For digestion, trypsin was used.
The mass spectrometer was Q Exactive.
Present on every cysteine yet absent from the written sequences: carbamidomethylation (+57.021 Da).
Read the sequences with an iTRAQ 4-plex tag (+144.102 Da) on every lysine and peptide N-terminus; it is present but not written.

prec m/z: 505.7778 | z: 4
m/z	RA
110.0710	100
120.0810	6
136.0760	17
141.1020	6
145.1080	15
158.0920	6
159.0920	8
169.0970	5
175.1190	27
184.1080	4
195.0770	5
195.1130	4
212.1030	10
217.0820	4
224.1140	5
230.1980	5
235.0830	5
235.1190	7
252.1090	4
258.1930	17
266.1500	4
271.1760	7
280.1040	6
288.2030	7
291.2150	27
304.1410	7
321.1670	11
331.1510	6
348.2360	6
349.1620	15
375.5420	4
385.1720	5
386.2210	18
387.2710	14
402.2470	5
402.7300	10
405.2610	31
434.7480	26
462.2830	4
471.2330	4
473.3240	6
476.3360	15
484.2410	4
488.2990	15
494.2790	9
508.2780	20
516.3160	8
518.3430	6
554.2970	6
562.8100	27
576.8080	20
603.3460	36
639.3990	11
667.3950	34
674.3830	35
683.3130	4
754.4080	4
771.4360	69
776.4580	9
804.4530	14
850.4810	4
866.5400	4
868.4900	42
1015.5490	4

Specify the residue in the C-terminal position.
Arginine, i.e. R.

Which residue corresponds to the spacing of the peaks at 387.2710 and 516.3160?
The distance between the peaks is 129.0450, which fits the residue mass of glutamate (E), 129.0426.

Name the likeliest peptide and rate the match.
LFVYHPNHPPASEVLR
Est. probability: 0.99

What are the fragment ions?
110.0710 (Imm-H); 120.0810 (Imm-F); 136.0760 (Imm-Y); 141.1020 (PA-CO internal); 145.1080 (tag ion); 158.0920 (y1-NH3); 169.0970 (PA internal); 175.1190 (y1); 184.1080 (PN-CO internal); 195.1130 (PP internal); 212.1030 (PN internal); 217.0820 (SE internal); 224.1140 (NH-CO internal); 230.1980 (a1); 235.1190 (HP internal); 252.1090 (NH internal); 258.1930 (b1); 266.1500 (PPA internal); 271.1760 (y2-NH3); 288.2030 (y2); 349.1620 (HPN internal); 385.1720 (PASE internal); 386.2210 (y7++); 387.2710 (y3); 402.7300 (b5++); 405.2610 (b2); 434.7480 (y8++); 476.3360 (a3); 484.2410 (PASEV internal); 508.2780 (b7++); 516.3160 (y4); 576.8080 (b8++); 603.3460 (y5); 639.3990 (a4); 667.3950 (b4); 674.3830 (y6); 754.4080 (y7-NH3); 771.4360 (y7); 776.4580 (a5); 804.4530 (b5); 850.4810 (y8-H2O); 868.4900 (y8); 1015.5490 (b7)

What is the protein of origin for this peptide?
Serum paraoxonase/arylesterase 2 (Pon2, Q62086), residues 290 to 305.

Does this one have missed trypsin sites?
No missed sites.

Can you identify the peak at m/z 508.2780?
Peak at m/z 508.2780, assigned b7++: the first 7 residues (LFVYHPN), charge 2+.

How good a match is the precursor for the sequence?
The error is +0.4 ppm relative to the theoretical m/z of 505.7776.